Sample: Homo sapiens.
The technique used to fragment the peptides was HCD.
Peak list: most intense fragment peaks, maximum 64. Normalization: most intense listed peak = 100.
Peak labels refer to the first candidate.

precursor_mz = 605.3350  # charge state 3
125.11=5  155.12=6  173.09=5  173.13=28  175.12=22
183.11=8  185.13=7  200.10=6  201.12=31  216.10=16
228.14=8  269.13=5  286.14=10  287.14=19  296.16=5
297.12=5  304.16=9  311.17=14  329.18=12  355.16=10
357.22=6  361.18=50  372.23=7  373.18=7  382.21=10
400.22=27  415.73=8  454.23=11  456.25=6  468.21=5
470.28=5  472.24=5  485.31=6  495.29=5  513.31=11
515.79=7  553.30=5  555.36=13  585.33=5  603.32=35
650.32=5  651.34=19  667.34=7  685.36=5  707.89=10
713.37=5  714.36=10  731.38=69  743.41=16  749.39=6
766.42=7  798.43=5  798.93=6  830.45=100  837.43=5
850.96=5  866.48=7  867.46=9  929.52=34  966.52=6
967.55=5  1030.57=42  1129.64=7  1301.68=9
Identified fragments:
1301.68	y12
651.34	y12^2
707.89	y13^2
743.41	y14^2
850.96	y16^2
201.12	b2
329.18	b3
400.22	b4
513.31	b5
714.36	y6-H2O
798.43	y15-H2O^2
798.93	y15-NH3^2
183.11	b2-H2O
311.17	b3-H2O
382.21	b4-H2O
495.29	b5-H2O
553.30	b6-NH3
667.34	b7-NH3
766.42	b8-NH3
866.48	b9-H2O
867.46	b9-NH3
173.13	a2
372.23	a4
485.31	a5
269.13	internal SQA-H2O
287.14	internal SQA
Best candidate: LSQALGNVTVVQKGERD
Chance of being right: 0.90
Mods: none
Mass error: +7.6 ppm
Intensity explained: 34%
Species: Homo sapiens
Measured neutral mass: 1812.983 Da